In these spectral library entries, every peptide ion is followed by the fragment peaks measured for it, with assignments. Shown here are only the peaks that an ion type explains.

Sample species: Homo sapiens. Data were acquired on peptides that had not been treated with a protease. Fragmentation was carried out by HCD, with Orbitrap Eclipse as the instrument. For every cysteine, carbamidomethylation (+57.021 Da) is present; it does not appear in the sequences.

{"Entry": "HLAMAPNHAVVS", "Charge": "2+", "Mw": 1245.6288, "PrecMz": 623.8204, "productMz": [251.149,436.713,472.232,223.154,735.359,524.263,521.766,304.174,996.486,322.184,453.227,420.198,519.265,428.201,209.101,463.723,349.162,707.364,723.384,212.101,571.302,463.235,308.173,794.412,1109.559], "i": [100,96,89,85,76,39,34,23,17,16,16,15,15,14,12,11,11,11,10,9,8,8,7,7,6], "label": ["b2","b8^2","b9^2","a2","b7","b5","b10^2","b3-H2O","y10","b3","b4","internal APNH","internal PNHAV","b8-NH3^2","internal HA","b9-NH3^2","internal PNH","a7","y7","internal PN","b11^2","y9^2","internal HAV","y8","y11"]}
Conf.: 0.99

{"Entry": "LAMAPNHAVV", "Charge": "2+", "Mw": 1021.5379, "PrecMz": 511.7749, "productMz": [636.355,185.130,157.134,838.435,707.390,519.275,316.173,909.474,349.166,425.254,387.210,619.334,419.720,274.126,806.414], "i": [100,94,82,64,61,49,36,35,28,21,12,12,11,10,9], "label": ["y6","b2","a2","y8","y7","internal PNHAV","b3","y9","internal PNH","y4","b4","y6-NH3","y8^2","internal AMA","b8"]}
Conf.: 0.99